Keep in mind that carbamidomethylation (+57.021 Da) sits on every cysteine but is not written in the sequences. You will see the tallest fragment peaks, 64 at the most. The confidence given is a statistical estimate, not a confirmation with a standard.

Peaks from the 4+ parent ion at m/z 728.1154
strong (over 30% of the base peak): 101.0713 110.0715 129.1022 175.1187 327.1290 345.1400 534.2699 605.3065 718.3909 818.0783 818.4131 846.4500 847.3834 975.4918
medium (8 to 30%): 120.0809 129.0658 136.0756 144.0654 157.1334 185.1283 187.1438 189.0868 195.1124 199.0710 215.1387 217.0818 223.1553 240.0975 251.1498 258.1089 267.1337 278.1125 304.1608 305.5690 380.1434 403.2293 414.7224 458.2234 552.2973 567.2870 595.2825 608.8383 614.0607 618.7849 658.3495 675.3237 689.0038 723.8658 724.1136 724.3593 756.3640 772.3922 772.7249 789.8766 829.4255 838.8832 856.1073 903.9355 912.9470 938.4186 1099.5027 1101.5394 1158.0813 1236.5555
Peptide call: DTQLHLDDALRGQDDLKEQLAMVER
Est. probability: 0.99
Other possibilities: none
Mass error: -0.8 ppm; Residues the ladder does not order: D1-T2, A9-Q13
Peaks accounted for: y5 at 605.31, b15++ at 847.38, y6 at 718.39, y21+++ isotope at 818.41, y8 at 975.49, immonium Q at 101.07, y7 at 846.45, y4 at 534.27, y1 at 175.12, immonium H at 110.07, b3-H2O at 327.13, y21+++ at 818.08, b3 at 345.14, b16++ at 903.94, b2-H2O at 199.07, int. LH at 251.15, y10++ at 608.84, int. AL at 185.13, y20+++ isotope at 772.72, a2 at 189.09, b2 at 217.08, b5 at 595.28, y3 at 403.23, int. AL-CO at 157.13, b14++ at 789.88, y9++ at 552.30, y19++ at 1101.54, y20++ at 1158.08, int. LH-CO at 223.16, a5 at 567.29, int. EQ-H2O at 240.10, b4 at 458.22, y20+++ at 772.39, y12++ at 723.87, b8 at 938.42, y7-NH3 at 829.43, b15-NH3++ at 838.88, y7-H2O++ at 414.72, int. EQ at 258.11, y2 at 304.16

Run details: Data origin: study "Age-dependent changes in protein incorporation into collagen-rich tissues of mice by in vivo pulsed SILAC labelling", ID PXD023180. The sample was taken from Mus musculus. Male mice were fed a heavy-lysine SILAC diet for 3-week pulses at different ages (weaning to 7 weeks, with or without a 3-week light chase; 12–15 weeks; 42–45 weeks). The study measured new protein incorporation into cartilage, bone, skin and plasma to follow proteome turnover during skeletal growth and ageing. Experimental condition: treatment: pulsed SILAC heavy lysine diet. enzyme=trypsin. Fragmentation: HCD.